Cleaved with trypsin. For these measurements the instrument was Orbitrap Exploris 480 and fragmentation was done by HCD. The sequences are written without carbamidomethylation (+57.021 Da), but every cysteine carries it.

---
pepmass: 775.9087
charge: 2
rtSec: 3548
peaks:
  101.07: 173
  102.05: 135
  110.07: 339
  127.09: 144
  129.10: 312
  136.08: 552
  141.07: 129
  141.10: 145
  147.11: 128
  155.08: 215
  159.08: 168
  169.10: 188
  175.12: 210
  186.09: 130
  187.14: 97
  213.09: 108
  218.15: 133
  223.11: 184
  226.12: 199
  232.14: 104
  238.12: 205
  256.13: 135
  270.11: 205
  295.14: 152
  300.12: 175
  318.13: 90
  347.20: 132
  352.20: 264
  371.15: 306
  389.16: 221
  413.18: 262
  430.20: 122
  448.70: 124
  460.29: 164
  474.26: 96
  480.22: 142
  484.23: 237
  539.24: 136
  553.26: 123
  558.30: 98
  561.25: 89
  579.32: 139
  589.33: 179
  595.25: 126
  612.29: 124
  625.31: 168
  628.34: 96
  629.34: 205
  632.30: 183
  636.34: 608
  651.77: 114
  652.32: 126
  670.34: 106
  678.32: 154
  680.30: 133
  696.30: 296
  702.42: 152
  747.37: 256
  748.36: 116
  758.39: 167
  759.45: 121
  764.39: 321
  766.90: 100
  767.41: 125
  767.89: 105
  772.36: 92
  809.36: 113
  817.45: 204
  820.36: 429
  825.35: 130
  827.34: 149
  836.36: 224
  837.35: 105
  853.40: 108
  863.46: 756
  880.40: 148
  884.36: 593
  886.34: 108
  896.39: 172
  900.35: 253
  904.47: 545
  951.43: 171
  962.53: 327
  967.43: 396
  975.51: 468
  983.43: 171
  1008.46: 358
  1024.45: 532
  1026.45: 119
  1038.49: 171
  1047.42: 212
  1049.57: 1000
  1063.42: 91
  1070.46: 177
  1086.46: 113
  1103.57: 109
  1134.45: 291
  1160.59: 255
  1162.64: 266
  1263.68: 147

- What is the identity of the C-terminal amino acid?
  Lysine, symbol K.

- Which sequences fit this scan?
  {"ASETLSVVQGPTYAK": 0.99}

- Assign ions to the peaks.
  1049.57  y10
863.46  y8
636.34  y6
136.08  imm. Y
962.53  y9
764.39  y7
129.10  y1-H2O
371.15  b4-H2O
1162.64  y11
747.37  y7-NH3
484.23  b5-H2O
389.16  b4
238.12  GPT-H2O internal
270.11  b3-H2O
300.12  SET-H2O internal
101.07  imm. Q
159.08  b2
1263.68  y12
102.05  imm. E
256.13  GPT internal
218.15  y2
141.07  b2-H2O
147.11  y1
767.41  p-H2O 2+ iso1
670.34  b7-H2O
766.90  p-H2O 2+
318.13  SET internal
Further peaks fit a co-eluting peptide: TLHPDNM[Oxidation]AAGPASYGMTDTM[Oxidation]GR, charge 3, m/z 776.00; its peaks: y1 175.12, y2 232.14, b3 352.20, y4 480.22, y5 595.25, b6 678.32, y6 696.30, y7 827.34, y8 884.36, b8 896.39, b9 967.43, b10 1024.45, y9 1047.42, y10 1134.45